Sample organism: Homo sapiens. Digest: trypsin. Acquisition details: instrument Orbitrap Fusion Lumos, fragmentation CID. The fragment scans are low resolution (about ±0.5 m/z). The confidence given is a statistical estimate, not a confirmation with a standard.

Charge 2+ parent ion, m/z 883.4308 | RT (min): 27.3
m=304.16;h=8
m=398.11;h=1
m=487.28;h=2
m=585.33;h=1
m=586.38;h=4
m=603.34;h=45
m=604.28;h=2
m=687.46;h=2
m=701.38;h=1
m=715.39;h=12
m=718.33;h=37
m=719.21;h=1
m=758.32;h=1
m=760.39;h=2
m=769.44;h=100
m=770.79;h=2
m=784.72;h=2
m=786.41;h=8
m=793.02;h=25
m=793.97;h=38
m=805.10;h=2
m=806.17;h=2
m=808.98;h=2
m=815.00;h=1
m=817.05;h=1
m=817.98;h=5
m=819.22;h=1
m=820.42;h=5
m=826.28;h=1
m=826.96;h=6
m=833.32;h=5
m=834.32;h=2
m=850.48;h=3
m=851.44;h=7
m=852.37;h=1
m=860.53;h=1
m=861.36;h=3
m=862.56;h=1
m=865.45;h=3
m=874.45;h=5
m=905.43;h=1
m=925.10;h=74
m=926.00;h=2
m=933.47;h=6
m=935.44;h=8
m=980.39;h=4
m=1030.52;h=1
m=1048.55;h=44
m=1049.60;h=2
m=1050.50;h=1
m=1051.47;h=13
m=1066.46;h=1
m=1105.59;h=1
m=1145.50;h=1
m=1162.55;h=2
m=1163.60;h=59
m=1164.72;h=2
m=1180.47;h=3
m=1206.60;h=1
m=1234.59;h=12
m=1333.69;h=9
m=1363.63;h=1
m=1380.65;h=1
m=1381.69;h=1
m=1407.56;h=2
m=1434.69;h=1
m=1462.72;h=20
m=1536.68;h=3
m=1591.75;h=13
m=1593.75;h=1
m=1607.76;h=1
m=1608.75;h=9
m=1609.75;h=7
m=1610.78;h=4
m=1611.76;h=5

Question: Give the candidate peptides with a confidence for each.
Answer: [Acetyl]-ADK[TMT6plex]EAFDDAVEER
ID confidence: 0.99
Not ruled out: n/a

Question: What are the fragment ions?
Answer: 769.44 = b5-NH3 or y11^2 | 1163.60 = b8 | 603.34 = y5 | 1048.55 = b7 | 718.33 = y6 | 1462.72 = b11 | 1591.75 = b12 | 1051.47 = y9 | 715.39 = b4 | 1234.59 = b9 | 1333.69 = b10 | 304.16 = y2 | 786.41 = b5 | 933.47 = b6 | 826.96 = y12^2 | 874.45 = precursor-H2O^2 | 817.98 = y12-H2O^2 | 833.32 = y7 | 586.38 = b3 | 980.39 = y8 | 1180.47 = y10 | 687.46 = a4 | 1049.60 = b7 isotope | 1164.72 = b8 isotope | 604.28 = y5 isotope | 834.32 = y7 isotope | 719.21 = y6 isotope

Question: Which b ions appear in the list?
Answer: b3, b4, b5, b6, b7, b8, b9, b10, b11 and b12.

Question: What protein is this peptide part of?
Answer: Isoform 2 of Histone-binding protein RBBP4 (RBBP4, Q09028-2), residues 2 to 14.